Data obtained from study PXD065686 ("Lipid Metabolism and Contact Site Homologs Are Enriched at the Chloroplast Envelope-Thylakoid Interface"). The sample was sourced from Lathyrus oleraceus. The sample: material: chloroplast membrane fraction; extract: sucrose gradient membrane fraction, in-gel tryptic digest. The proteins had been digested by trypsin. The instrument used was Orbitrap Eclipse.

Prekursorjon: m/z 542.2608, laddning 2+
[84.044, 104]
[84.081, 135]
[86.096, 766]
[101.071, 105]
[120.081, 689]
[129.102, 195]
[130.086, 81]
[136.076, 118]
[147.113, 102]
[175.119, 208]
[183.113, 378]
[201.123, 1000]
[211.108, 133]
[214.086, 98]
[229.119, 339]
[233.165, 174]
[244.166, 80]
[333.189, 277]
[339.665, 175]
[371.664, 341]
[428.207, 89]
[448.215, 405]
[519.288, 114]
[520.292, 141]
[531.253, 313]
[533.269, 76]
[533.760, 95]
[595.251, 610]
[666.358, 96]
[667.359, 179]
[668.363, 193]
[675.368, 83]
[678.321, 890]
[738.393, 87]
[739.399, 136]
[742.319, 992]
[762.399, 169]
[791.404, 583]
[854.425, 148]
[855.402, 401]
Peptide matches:
- EVIFM(ox)DSAR, very high, 99%
Modifications: oxidation on M5
Molecular formula: C46H74N12O16S
Theoretical neutral mass: 1082.5066 Da
Protein: Protein clt1 (KIW84_055285, A0A9D4X082)
Position in protein: 278-286
Taxon: Pisum sativum
Order taken from the database: E1-V2, S7-A8
Marked peaks: [(84.044, "E-H2O immonium"), (86.096, "L/I immonium"), (120.081, "F immonium"), (175.119, "y1"), (201.123, "a2"), (211.108, "b2-H2O"), (229.119, "b2"), (333.189, "y3"), (339.665, "y6-CH4SO²⁺"), (371.664, "y6²⁺"), (428.207, "y7²⁺"), (448.215, "y4"), (531.253, "y5-CH4SO"), (595.251, "y5"), (678.321, "y6-CH4SO"), (742.319, "y6"), (791.404, "y7-CH4SO"), (855.402, "y7")]